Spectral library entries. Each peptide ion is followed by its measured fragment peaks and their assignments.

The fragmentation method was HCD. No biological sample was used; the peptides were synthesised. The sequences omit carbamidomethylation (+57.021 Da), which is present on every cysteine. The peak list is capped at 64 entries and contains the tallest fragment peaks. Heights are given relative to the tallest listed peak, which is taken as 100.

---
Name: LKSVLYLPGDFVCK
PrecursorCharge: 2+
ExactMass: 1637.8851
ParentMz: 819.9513
moz: [129.102,147.113,197.165,242.186,244.129,270.180,300.192,307.143,311.208,325.187,329.219,343.198,355.271,393.248,400.292,406.213,410.277,419.225,428.287,438.271,445.245,456.281,463.256,513.377,516.246,523.362,524.342,541.371,553.281,558.329,566.294,576.340,591.351,619.346,668.307,676.275,676.438,679.380,686.426,704.435,725.330,732.431,763.408,788.402,789.522,792.393,799.508,802.439,802.927,804.374,810.947,811.447,817.519,822.382,935.466,1086.622,1098.530,1211.614,1233.695,1310.682,1332.759,1379.703,1397.714,1492.787]
I: [30,3,2,23,1,1,4,14,2,3,7,9,1,2,2,3,3,1,11,3,1,7,4,4,2,3,2,18,9,2,2,4,2,2,1,1,2,2,3,22,3,2,10,1,5,2,5,4,2,2,8,9,49,100,32,3,40,24,2,7,5,1,29,1]
annotation: ["y1-H2O","y1",null,"b2",null,null,"internal SVL","y2","b3-H2O",null,"b3",null,null,null,"a4","y3","b4-H2O",null,"b4",null,null,null,"internal SVLY","a5","internal PGDFV","b5-H2O","b5-NH3","b5","y4",null,null,null,null,null,"y5","internal PGDFVC","a6",null,"b6-H2O","b6","y6",null,"y13++",null,"a7",null,"b7-H2O",null,null,"y7-H2O","precursor-H2O++","precursor-H2O++ iso1","b7","y7","y8","b10","y9","y10","b11","y11","b12","y12-H2O","y12","b13"]
Probability: 99%

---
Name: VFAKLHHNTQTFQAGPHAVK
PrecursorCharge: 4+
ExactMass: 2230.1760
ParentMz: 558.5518
moz: [120.081,129.103,147.113,219.149,247.145,276.169,304.680,340.198,395.715,420.560,426.563,466.255,474.264,481.263,497.015,497.269,502.171,510.264,512.597,518.272,533.783,534.036,539.280,539.572,541.952,550.043,550.292,551.331,552.285,552.607,552.929,554.052,554.298,554.547,588.818,590.307,595.977,608.351,629.663,630.336,638.999,639.341,642.839,653.833,656.682,662.354,679.388,695.698,696.420,698.880,699.861,701.700,703.867,705.990,711.379,711.710,712.876,721.387,776.908,783.385,790.423,807.445,812.923,840.934]
I: [46,21,18,42,21,9,12,13,12,10,9,12,13,12,8,12,8,19,19,22,27,30,10,8,14,12,9,26,9,9,14,23,100,73,22,8,9,50,8,37,22,80,13,11,18,81,86,31,10,11,10,13,15,16,25,54,54,12,29,15,18,33,11,9]
annotation: ["immonium F","y1-H2O","y1","a2","b2","y5++","y6++","y7++","y8-NH3++",null,"b11+++",null,"b8++",null,"y18++++","y18++++ iso1",null,null,"y14+++","b13+++","y19++++","y19++++ iso1",null,null,"b14+++",null,null,"y5",null,null,null,"precursor-H2O++++","precursor-NH3++++","precursor-NH3++++ iso1","b10++",null,"y16+++","y6",null,"b11-H2O++","b17+++","b11++","y12++",null,null,"y18+++","y7","b19+++","b6",null,"y13++",null,"b12-H2O++",null,"y19+++","y19+++ iso1","b12++",null,"b13++",null,"y8-NH3","y8",null,"b15++"]
Probability: 99%

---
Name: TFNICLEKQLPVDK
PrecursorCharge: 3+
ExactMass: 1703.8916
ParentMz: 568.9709
moz: [120.081,129.102,147.113,183.149,200.139,211.144,217.134,221.128,228.134,245.128,246.127,249.123,262.140,274.122,312.155,358.213,363.167,458.261,509.260,530.259,530.593,535.285,546.955,562.968,563.300,571.346,584.784,615.332,616.281,616.783,641.327,652.852,671.874,672.818,673.325,699.402,714.362,714.860,717.373,720.384,728.895,734.380,746.357,746.859,763.385,793.918,795.386,802.430,807.914,999.528,1229.660]
I: [2,1,2,2,2,2,1,47,1,1,2,13,2,1,1,1,2,9,5,2,26,3,3,5,8,2,1,10,1,4,2,2,13,1,5,2,1,5,7,5,100,2,2,12,2,1,5,13,1,2,1]
annotation: ["immonium F","y1-H2O","y1","internal LP-CO","internal NI-CO","internal LP",null,"a2","internal NI",null,"internal IC-CO","b2","y2","internal IC","internal PVD",null,"b3","y4",null,null,null,"y13+++",null,"precursor-H2O+++","precursor-NH3+++","y5",null,"y10++",null,null,null,null,"y11++",null,null,"y6",null,null,null,"y12-NH3++","y12++",null,null,null,null,"y13-NH3++",null,"y13++",null,null,"y10"]
Probability: 99%

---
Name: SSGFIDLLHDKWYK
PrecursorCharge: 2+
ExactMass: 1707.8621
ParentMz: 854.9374
moz: [120.081,129.102,130.086,147.113,147.423,175.071,214.082,232.093,310.176,351.166,361.150,379.161,464.251,474.235,492.245,496.255,520.240,573.315,589.260,593.368,607.271,609.322,610.283,624.350,665.861,686.357,686.856,692.359,700.354,702.346,719.857,720.354,723.367,739.381,739.896,767.903,770.335,772.875,781.885,790.890,805.424,811.424,822.920,833.444,836.929,837.417,840.422,845.435,845.934,871.381,876.436,970.499,989.520,1071.521,1085.526,1102.604,1150.612,1213.620,1217.633,1330.716,1381.694,1399.701,1562.763,1580.793]
I: [4,8,3,17,4,3,4,8,32,28,4,31,9,3,13,25,4,6,5,6,22,9,4,29,20,3,4,3,15,9,4,16,5,21,6,49,74,4,38,15,17,10,4,11,4,24,4,7,100,4,45,14,33,4,27,31,5,20,45,20,8,11,10,4]
annotation: ["immonium F","y1-H2O","y1-NH3","y1",null,"b2","b3-H2O","b3","y2","a4","b4-H2O","b4","a5","b5-H2O","b5","y3",null,null,"b6-H2O",null,"b6","y9++",null,"y4","y10++",null,null,"a7","b12++","b7-H2O",null,"b7",null,"y5",null,"y12++",null,"b13-H2O++","b13++",null,null,"y13++",null,"b8",null,null,null,null,"precursor-H2O++",null,"y6","b9","y7",null,"b10","y8",null,"b11","y9","y10","b12-H2O","b12","b13",null]
Probability: 99%

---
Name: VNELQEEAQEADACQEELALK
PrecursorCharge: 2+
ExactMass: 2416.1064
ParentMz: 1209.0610
moz: [147.113,214.119,244.092,258.109,260.197,331.234,343.161,357.177,371.193,387.151,428.249,439.219,444.318,456.245,485.234,567.277,573.362,584.304,614.279,696.320,702.404,713.346,743.320,814.354,824.380,825.364,830.462,842.389,895.415,896.401,913.426,930.454,972.432,972.936,981.441,990.493,1024.462,1029.478,1037.984,1041.487,1061.529,1102.497,1142.507,1153.508,1159.528,1170.527,1176.557,1191.550,1200.054,1200.554,1224.548,1241.564,1247.594,1356.590,1358.620,1376.637,1427.622,1487.670,1504.696,1558.708,1575.732,1704.775,1833.817,1961.879]
I: [15,13,6,6,36,56,49,15,9,10,8,11,27,39,10,10,20,45,9,15,20,35,9,8,6,13,21,47,10,20,53,6,6,9,25,47,11,6,15,39,52,7,6,11,6,49,86,11,32,63,6,28,100,15,11,92,13,18,62,6,73,38,32,13]
annotation: ["y1","b2","internal NE","internal QE","y2","y3","b3","internal NEL","internal ELQ","internal QEE","a4","b4-NH3","y4","b4","internal NELQ","b5-NH3","y5","b5",null,"b6-NH3","y6","b6",null,null,"b7-H2O","b7-NH3","y7","b7","b8-H2O","b8-NH3","b8",null,"y17-H2O++","y17-NH3++","y17++","y8","b9-NH3","y18-NH3++","y18++","b9","y9","y19++",null,"b10-NH3","y20++","b10","y10",null,"precursor-H2O++","precursor-NH3++","b11-NH3","b11","y11","b12","y12-H2O","y12","b13","y13-NH3","y13","y14-NH3","y14","y15","y16","y17"]
Probability: 99%